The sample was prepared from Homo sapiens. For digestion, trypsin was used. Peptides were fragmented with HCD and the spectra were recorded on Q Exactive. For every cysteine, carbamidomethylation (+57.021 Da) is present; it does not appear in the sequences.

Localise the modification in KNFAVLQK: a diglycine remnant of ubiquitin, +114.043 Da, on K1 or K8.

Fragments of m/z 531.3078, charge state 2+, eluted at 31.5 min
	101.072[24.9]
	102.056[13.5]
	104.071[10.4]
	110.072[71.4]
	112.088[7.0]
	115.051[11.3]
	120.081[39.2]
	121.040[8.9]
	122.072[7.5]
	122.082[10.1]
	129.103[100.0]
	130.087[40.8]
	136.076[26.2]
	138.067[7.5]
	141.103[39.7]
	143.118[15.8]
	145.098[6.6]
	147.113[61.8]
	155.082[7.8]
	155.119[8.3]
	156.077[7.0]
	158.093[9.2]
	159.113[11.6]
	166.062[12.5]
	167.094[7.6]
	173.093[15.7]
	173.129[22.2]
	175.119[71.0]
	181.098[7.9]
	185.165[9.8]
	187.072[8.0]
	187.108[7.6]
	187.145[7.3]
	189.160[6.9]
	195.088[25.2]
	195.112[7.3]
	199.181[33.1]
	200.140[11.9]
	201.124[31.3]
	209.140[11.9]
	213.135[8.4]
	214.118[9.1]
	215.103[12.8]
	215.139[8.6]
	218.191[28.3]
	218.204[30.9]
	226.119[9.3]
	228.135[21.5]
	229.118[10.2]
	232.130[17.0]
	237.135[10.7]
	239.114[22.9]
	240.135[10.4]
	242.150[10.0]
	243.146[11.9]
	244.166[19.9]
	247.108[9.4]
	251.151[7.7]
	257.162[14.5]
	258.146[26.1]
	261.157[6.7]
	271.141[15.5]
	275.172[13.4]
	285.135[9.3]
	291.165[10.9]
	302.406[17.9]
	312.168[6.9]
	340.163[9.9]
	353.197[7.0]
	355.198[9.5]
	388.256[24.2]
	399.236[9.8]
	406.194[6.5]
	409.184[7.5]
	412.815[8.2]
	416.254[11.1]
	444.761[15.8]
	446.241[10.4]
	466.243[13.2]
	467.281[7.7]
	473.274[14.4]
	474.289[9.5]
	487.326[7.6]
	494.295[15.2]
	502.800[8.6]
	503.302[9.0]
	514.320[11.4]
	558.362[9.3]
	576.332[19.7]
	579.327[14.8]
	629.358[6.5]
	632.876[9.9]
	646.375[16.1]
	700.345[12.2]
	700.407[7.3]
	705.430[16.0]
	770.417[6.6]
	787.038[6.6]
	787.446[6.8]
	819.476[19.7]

The modification is placed on K1, which gives K[GG]NFAVLQK. K1 fits y1 at 147.113, y4^2 at 244.166 and y3 at 388.256; the alternative, K8, fails to.

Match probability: 99%
Peak assignments:
101.072: Imm-Q
120.081: Imm-F
129.103: y1-H2O
130.087: y1-NH3
147.113: y1
244.166: y4^2
257.162: y2-H2O
258.146: y2-NH3
275.172: y2
340.163: b2-NH3
388.256: y3
487.326: y4
558.362: y5
705.430: y6
770.417: b6-NH3
787.446: b6
819.476: y7